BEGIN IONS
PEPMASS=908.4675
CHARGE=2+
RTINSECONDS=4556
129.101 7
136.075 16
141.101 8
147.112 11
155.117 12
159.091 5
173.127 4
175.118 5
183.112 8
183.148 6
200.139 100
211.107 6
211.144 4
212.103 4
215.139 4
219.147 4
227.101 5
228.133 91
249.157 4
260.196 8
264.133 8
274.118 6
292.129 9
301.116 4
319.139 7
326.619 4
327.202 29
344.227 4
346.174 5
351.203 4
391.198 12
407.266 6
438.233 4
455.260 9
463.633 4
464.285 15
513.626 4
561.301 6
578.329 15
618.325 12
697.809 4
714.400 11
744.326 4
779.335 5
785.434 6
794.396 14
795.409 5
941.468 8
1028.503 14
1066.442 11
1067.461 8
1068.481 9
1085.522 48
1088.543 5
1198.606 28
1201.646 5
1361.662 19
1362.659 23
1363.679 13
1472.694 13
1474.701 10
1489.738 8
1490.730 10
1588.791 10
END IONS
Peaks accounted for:
ion	m/z
a2	200.139
b2	228.133
y10	1085.522
b3	327.202
y11	1198.606
y12 isotope	1362.659
y12	1361.662
Y immonium	136.075
y4	464.285
y5	578.329
y7	794.396
y9	1028.503
y13-NH3	1472.694
b5	618.325
VQY internal	391.198
y1	147.112
y13 isotope	1490.730
y14	1588.791
QY internal	292.129
b4	455.260
y8	941.468
y2	260.196
QY-CO internal	264.133
y13	1489.738
NGF internal	319.139
y1-H2O	129.101
y3	407.266
y5-NH3	561.301
b2-NH3	211.107
b4-NH3	438.233
Assignment: NIVQYLGSFSENGFIK
Confidence in the match: 0.99
Other possibilities: none found
Molecular formula: C84H126N20O25; Precursor error: +0.1 ppm; Intensity explained: 74%; Bond coverage: 13 of 15; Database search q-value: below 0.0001; Organism: Canis lupus

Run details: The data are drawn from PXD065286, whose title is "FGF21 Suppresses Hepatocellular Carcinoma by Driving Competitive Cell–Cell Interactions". The sample was taken from Canis lupus familiaris. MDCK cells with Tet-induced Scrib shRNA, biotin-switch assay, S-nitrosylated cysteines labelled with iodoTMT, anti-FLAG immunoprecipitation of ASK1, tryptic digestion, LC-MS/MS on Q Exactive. Enzymatic digestion was performed using trypsin. Spectra from Q Exactive.